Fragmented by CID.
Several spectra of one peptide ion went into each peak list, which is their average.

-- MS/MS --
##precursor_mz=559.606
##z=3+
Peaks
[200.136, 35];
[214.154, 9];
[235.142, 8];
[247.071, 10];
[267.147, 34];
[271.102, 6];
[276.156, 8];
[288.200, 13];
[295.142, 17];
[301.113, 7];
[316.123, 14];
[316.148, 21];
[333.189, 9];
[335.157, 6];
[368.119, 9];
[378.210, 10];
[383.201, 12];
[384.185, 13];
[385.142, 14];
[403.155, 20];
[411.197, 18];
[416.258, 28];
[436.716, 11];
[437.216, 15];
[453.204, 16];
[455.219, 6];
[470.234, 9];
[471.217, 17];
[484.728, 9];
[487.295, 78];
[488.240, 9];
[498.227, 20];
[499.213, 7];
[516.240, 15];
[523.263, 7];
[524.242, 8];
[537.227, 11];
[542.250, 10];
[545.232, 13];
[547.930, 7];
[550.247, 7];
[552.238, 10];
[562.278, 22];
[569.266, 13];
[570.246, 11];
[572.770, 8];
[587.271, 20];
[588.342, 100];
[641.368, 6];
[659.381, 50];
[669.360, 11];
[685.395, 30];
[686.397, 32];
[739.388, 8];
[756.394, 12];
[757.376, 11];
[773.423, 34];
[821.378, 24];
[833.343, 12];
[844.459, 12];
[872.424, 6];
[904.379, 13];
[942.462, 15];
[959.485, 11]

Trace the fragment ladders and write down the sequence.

Precursor neutral mass is 1675.796 Da (m/z 559.606, charge state 3+).

Reading the y ions from the C-terminus, with water plus a proton (19.018) as the start:
y2 288.200: +269.182 = maybe L/I + R; order not shown
y3 416.258: +128.058 = Q
y4 487.295: +71.037 = A
y5 588.342: +101.047 = T
y6 659.381: +71.039 = A
y7 773.423: +114.042 = N
y8 844.459: +71.036 = A
y9 959.485: +115.026 = D
The whole peptide (MH+) lies 717.32 above the last y ion, matching unidentified residues

Here is the b series, read from the N-terminus and starting from a proton (1.007):
b? 316.123: +315.116 = maybe E + W; order not shown
b? 403.155: +87.032 = S
b? 516.240: +113.085 = L/I
b? 587.271: +71.031 = A
b? 833.343: +246.072 = maybe D + M; order not shown
b? 904.379: +71.036 = A

b 587.271 plus y 959.485 differs from the neutral mass plus two protons by 131.05 = M

Reading, N- to C-terminus: (315.116 Da)SLAMDANATAQ(269.182 Da) (unresolved stretches are given as masses). Leu and Ile weigh the same, so both are written L.

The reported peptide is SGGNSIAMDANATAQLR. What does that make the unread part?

315.116 Da is SGGN, whose residues add up to 315.118.
269.182 Da is LR, whose residues add up to 269.185.
The whole peptide comes to 1675.795 Da, against 1675.796 measured.

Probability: 99%
Interpreted peaks:
int MD	247.071
y2	288.200
int DAN	301.113
b4	316.123
y7-H2O²⁺	378.210
b5-H2O	385.142
b5	403.155
y3	416.258
y4	487.295
a6	488.240
b6-H2O	498.227
b6-NH3	499.213
b6	516.240
b7-H2O	569.266
b7-NH3	570.246
y11-NH3²⁺	572.770
b7	587.271
y5	588.342
y6-H2O	641.368
y6	659.381
y7-NH3	756.394
y7	773.423
b9	833.343
y8	844.459
b10	904.379
y9-NH3	942.462
y9	959.485